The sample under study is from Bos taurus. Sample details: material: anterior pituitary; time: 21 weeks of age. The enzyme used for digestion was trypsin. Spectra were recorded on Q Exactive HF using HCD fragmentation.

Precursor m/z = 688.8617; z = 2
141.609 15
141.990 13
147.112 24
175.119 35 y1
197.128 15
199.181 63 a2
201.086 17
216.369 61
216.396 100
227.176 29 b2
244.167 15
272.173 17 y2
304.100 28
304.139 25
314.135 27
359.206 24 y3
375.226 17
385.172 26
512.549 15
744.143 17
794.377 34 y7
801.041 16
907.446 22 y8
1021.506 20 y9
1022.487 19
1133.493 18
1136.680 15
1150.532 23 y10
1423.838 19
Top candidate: LLENLSNAYSPR (secure, 99%)
Precursor error: -0.5 ppm | Explained intensity: 35% | Bonds covered: 7 of 11 | Stretches of unproven order: S6-Y9